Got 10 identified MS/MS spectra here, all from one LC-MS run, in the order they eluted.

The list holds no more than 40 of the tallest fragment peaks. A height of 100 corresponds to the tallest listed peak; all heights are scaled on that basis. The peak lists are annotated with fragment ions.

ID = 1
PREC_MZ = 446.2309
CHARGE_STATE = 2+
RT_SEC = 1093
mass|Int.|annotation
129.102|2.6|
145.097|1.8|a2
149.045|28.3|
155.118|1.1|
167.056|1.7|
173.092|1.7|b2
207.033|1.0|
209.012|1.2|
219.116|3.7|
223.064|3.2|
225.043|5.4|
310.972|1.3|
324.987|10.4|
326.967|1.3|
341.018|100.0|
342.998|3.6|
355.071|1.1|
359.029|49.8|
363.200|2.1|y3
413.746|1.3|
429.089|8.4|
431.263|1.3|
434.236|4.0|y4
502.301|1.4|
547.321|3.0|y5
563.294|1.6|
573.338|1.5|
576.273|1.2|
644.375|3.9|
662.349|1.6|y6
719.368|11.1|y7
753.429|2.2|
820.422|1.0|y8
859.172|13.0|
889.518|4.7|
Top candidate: ATGDLATSR (highly likely)

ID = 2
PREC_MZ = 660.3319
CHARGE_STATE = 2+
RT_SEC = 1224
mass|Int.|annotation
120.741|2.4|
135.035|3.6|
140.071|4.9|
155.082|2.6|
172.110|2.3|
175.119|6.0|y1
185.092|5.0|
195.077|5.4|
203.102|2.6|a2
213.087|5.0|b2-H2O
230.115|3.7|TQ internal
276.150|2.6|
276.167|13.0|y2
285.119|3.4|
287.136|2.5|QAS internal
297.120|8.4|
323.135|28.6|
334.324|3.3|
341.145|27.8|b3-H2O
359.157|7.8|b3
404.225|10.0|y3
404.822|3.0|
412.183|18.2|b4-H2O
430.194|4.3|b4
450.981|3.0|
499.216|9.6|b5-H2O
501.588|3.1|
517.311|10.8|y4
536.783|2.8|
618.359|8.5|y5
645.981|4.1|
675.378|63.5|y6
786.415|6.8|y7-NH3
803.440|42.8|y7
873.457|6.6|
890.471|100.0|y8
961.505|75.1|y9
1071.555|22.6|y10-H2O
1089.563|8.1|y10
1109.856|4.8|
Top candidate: ETQASQGTLQTR (almost certain)

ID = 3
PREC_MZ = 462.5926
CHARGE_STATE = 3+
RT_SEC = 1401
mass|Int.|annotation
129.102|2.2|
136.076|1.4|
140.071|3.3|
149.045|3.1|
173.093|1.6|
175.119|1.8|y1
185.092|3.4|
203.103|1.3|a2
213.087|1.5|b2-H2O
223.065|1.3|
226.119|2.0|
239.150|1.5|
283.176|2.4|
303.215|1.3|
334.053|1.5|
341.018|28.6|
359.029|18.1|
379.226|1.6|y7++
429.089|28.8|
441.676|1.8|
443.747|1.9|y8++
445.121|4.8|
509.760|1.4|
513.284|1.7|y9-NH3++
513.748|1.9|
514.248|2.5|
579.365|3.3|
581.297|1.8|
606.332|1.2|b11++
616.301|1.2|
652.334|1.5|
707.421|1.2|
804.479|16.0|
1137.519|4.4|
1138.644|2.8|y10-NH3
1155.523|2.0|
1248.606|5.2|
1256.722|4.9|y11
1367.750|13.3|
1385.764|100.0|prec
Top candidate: ETLRERQGGLAR (highly likely)

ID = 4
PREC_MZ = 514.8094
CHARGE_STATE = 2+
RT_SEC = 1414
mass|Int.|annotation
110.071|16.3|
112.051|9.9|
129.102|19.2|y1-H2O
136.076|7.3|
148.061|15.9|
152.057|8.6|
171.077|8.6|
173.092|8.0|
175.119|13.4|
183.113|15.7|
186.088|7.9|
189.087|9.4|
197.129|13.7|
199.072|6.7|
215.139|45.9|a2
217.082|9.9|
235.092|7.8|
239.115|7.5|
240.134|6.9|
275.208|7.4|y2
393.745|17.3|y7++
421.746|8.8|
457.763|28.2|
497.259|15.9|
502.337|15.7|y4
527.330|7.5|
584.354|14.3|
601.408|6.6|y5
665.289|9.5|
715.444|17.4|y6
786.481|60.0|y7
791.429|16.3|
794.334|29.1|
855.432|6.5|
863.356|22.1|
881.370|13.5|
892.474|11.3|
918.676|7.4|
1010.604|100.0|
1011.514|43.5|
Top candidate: EIANVVQKK (almost certain)

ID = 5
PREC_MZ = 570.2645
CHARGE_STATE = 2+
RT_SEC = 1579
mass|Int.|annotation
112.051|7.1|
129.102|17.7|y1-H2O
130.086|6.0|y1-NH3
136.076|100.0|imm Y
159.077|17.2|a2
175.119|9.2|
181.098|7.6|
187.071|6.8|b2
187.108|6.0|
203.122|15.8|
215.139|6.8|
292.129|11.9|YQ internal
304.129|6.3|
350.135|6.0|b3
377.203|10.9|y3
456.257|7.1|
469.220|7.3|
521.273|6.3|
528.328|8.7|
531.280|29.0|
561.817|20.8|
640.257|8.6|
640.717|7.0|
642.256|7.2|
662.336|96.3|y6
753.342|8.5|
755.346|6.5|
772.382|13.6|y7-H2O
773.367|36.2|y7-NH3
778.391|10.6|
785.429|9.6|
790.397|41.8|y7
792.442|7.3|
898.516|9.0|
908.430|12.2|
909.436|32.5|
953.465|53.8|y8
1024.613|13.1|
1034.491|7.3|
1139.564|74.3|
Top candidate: DAYQGEVTEK (highly likely)

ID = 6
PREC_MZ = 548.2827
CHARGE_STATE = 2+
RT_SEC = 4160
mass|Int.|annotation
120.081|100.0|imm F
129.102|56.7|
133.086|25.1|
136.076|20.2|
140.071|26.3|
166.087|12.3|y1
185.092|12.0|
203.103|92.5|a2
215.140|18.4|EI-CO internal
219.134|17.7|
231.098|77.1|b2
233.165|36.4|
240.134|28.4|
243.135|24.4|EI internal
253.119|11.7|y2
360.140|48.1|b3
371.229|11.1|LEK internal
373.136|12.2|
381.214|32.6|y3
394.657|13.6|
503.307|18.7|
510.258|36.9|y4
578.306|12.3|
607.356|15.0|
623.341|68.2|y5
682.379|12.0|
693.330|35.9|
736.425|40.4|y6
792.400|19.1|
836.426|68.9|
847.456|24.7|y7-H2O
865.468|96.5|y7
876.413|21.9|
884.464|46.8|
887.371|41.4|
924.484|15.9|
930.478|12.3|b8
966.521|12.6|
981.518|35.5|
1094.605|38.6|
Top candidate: TEEILEKSF (almost certain)

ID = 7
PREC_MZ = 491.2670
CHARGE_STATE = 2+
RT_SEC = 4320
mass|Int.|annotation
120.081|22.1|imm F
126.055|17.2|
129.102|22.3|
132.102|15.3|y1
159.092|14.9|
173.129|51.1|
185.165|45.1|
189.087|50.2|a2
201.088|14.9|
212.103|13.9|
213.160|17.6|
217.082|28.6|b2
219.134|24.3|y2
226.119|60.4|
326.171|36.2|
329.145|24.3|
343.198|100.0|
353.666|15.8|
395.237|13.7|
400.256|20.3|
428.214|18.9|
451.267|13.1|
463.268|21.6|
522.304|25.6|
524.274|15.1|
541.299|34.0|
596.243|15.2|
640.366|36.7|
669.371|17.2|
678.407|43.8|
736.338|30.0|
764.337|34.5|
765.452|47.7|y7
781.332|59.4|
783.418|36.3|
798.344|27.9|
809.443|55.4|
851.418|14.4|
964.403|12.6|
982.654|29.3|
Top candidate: SETAKVFSI (highly likely)

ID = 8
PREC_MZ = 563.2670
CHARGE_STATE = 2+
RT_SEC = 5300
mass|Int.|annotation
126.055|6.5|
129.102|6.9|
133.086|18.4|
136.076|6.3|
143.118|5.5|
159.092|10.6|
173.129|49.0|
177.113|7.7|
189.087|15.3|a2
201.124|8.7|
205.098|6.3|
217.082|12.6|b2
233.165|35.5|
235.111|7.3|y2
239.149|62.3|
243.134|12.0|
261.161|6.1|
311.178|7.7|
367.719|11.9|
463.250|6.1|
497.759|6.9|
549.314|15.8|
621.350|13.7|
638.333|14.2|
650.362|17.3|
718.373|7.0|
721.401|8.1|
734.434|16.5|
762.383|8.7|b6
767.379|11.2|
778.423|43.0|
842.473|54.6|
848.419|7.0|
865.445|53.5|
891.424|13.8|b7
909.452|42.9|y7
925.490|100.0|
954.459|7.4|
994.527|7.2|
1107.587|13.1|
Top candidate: SEFERLECL (highly likely)

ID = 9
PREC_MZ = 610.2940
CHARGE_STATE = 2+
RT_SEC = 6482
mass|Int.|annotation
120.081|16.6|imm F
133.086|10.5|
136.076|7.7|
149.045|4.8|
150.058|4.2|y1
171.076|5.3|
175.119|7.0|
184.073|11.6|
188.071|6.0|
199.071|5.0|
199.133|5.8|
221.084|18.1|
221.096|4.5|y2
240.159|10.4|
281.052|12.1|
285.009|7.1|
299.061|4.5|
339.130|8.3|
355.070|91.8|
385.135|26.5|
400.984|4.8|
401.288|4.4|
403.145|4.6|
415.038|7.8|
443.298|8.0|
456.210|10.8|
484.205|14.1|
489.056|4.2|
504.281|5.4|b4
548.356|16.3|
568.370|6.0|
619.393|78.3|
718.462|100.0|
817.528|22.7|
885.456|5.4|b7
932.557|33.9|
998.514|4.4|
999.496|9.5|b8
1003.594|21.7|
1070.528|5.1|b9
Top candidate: KEFVFSFNAM (highly likely)
Probable co-eluting peptide: ESADVVAFILR/2 at m/z 610.34, with 175.119 y1, 401.288 y3, 403.145 b4, 548.356 y4, 619.393 y5, 718.462 y6, 817.528 y7, 932.557 y8, 1003.594 y9

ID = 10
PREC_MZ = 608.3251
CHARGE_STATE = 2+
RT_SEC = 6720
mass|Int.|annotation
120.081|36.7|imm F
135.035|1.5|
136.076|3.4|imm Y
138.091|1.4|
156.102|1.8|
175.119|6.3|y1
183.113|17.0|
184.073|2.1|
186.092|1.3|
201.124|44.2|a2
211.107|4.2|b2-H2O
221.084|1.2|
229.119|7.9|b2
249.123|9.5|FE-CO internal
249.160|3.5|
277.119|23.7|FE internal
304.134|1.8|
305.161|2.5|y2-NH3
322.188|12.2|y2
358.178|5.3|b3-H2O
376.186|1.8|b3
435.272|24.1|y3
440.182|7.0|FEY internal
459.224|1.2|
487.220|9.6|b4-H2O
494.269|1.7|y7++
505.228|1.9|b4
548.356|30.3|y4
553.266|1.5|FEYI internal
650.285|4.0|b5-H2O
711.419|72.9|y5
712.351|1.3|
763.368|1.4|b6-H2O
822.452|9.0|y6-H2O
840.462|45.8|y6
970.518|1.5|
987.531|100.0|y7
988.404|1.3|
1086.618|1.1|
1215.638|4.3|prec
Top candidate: EVFEYIIFR (almost certain)

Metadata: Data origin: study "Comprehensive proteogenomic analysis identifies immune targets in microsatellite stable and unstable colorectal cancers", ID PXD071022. Species sampled: Homo sapiens. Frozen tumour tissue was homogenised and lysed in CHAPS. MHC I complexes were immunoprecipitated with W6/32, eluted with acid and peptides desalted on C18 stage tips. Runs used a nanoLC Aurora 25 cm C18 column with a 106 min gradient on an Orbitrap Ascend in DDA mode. Sample conditions: material: primary tumor tissue (colon); clinical group: colorectal adenocarcinoma; extract: HLA class I peptides (W6/32 immunoprecipitation). Peptides analyzed as is, no protease digest. The spectra were recorded on Orbitrap Ascend.